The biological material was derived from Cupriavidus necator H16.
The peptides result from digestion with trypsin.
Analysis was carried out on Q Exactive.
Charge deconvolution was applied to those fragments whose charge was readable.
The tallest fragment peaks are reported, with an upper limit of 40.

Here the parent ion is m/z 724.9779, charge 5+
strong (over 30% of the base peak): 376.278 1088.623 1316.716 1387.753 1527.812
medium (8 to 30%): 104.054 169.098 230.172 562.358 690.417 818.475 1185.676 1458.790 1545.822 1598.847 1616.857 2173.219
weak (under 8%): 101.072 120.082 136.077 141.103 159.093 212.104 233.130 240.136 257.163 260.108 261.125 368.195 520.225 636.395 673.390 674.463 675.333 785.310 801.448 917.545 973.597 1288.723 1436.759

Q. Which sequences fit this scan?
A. (+229.16)-SK(+229.16)PMADPMAASAPAAQNSPYMQVQQWK(+229.16) (99%)

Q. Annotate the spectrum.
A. 1088.623 [b6]; 1316.716 [b8]; 1387.753 [b9]; 1527.812 [b11-H2O]; 376.278 [y1]; 1185.676 [b7]; 562.358 [y2]; 1458.790 [b10]; 1598.847 [b12-H2O]; 1545.822 [b11]; 1616.857 [b12]; 818.475 [y4]; 690.417 [y3]; 230.172 [cleaved tag]; 104.054 [immonium M]; 169.098 [int. AP]; 101.072 [immonium Q]; 261.125 [int. PY]; 240.136 [int. APA]; 159.093 [immonium W]; 233.130 [int. PY-CO]; 1436.759 [y9]; 1288.723 [a8]; 801.448 [y4-NH3]; 917.545 [y5]; 973.597 [b5]; 136.077 [immonium Y]; 368.195 [int. PAAQ]; 673.390 [y3-NH3]; 141.103 [int. AP-CO]; 520.225 [int. PYMQ]; 674.463 [b2]; 260.108 [int. MQ]

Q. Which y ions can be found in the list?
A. y1, y2, y3, y4, y5 and y9.

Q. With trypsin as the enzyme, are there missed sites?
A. Zero.

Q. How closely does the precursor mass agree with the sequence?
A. Calculation gives m/z 724.9784, hence an error of -0.7 ppm.

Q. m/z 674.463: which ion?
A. The m/z 674.463 peak is b2, meaning the first 2 residues (SK), charge 1+.